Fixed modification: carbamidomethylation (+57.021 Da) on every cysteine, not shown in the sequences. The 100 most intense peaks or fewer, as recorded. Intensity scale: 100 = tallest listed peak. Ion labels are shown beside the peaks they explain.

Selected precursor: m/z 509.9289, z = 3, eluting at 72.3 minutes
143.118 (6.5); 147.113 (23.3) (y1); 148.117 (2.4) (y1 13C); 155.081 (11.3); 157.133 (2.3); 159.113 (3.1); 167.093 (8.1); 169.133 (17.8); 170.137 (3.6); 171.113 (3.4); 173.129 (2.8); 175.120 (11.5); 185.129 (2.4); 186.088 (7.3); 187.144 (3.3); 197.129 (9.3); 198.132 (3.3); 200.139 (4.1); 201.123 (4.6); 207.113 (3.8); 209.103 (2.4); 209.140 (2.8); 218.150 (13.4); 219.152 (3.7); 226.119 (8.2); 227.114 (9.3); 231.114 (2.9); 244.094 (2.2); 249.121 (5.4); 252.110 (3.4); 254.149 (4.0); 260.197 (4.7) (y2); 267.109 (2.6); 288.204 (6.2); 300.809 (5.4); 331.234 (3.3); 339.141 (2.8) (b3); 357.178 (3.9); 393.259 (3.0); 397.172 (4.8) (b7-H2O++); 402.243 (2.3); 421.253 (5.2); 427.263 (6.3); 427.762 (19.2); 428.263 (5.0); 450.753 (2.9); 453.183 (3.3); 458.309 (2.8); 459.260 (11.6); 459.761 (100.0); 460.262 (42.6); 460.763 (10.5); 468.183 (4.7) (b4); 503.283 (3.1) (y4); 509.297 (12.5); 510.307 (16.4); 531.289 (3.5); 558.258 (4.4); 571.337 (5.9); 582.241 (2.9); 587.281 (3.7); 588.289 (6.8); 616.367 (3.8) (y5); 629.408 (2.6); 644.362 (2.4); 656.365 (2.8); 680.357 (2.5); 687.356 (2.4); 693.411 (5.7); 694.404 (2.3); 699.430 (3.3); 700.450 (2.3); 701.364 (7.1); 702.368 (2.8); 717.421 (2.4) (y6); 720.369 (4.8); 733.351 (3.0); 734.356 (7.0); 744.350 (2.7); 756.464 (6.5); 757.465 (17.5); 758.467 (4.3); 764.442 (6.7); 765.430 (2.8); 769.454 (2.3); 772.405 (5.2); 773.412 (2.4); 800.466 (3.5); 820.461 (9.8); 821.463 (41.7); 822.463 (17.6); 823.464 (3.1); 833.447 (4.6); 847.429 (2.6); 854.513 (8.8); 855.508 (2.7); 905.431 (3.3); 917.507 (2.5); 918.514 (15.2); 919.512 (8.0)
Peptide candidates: {"NSHEIETTLQDIK": "90%"}
Modifications: none; Chemical formula: C64H106N18O25; Calculated mass: 1526.7577 Da; Precursor mass error: +4.7 ppm; Bonds covered: 7 of 12; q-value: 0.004; Protein match: Spectrin alpha chain, erythrocytic 1 (Spta1, D4A678); Protein positions: 1360-1372; Organism: Rattus norvegicus; Precursor neutral mass: 1526.765 Da
Likely also present: VPGATM[Oxidation]LLAK (2+), giving b2 197.129, y2 218.150, b3 254.149, y3 331.234, y8 820.461, y9 917.507

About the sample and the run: Species: Rattus norvegicus. Digestion was done with trypsin. These are HCD spectra acquired on Q Exactive.